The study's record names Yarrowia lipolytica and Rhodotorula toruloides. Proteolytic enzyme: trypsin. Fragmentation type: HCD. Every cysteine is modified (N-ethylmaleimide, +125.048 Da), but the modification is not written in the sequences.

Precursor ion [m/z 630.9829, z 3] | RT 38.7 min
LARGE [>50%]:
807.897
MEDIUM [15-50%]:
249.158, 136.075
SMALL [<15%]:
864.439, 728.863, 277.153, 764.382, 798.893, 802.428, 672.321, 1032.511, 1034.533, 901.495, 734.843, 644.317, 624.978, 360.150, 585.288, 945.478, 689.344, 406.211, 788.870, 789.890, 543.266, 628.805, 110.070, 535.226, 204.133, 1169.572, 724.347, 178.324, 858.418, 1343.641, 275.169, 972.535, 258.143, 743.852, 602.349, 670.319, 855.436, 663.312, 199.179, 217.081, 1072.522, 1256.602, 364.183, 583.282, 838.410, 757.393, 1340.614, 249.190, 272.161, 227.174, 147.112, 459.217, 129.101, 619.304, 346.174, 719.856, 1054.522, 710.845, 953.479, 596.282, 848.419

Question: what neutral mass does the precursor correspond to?
1889.927 Da, i.e. (m/z − 1.00728) × 3.

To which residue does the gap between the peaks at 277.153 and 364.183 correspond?
The spacing of 87.030 matches serine (S), whose residue mass is 87.032.

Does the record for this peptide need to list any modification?
No, none to report.

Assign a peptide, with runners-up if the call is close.
1. YLSALSSHSSTITHMQK, probability 99%

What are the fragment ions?
- imm. H, 110.070
- y1-H2O+, 129.101
- imm. Y, 136.075
- y1+, 147.112
- a2+, 249.158
- y2-NH3+, 258.143
- internal LSA, 272.161
- y2+, 275.169
- b2+, 277.153
- b3-H2O+, 346.174
- b3+, 364.183
- y3+, 406.211
- y4+, 543.266
- y10++, 585.288
- parent-H2O+++, 624.978
- y11++, 628.805
- y5+, 644.317
- y12-H2O++, 663.312
- y12++, 672.321
- y13-H2O++, 719.856
- y13++, 728.863
- y14++, 764.382
- y15-H2O++, 798.893
- y15++, 807.897
- y16-H2O++, 855.436
- y16++, 864.439
- y8+, 945.478
- y9+, 1032.511
- y10+, 1169.572
- y11+, 1256.602
- y12+, 1343.641

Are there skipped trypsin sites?
No missed sites.

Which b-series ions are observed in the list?
b2 and b3.

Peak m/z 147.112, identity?
Peak at m/z 147.112, assigned y1+: the last residue (K), charge 1+.